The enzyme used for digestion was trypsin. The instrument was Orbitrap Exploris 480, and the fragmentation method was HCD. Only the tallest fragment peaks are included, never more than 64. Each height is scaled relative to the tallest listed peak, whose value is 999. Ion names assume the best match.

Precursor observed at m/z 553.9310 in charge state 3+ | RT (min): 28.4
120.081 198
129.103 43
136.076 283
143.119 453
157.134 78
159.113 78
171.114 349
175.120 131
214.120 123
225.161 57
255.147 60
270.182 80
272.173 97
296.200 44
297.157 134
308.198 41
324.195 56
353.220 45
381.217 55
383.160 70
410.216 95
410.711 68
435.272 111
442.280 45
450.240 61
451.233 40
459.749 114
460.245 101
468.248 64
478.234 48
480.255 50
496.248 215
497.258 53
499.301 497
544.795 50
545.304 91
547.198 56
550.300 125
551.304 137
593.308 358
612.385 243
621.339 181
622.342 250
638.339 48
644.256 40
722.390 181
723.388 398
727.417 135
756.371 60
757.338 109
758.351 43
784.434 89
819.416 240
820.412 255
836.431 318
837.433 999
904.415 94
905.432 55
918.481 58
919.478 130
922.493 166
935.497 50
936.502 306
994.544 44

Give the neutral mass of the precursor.
1658.771 Da = 3 × (m/z − 1.00728).

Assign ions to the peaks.
* 120.081 = Imm-F
* 136.076 = Imm-Y
* 175.120 = y1
* 297.157 = y5^2+
* 496.248 = y4
* 547.198 = b4
* 593.308 = y5
* 644.256 = b5
* 756.371 = y6
* 757.338 = b6
* 904.415 = b7

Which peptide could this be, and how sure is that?
- MHYDPLFYPYASR 0.99
Likely also present: GLVNTADFLR, charge 2, m/z 553.31; its peaks: b2 171.114, b3 270.182, y3 435.272, y4 550.300, y5 621.339, y6 722.390, y7 836.431, y8 935.497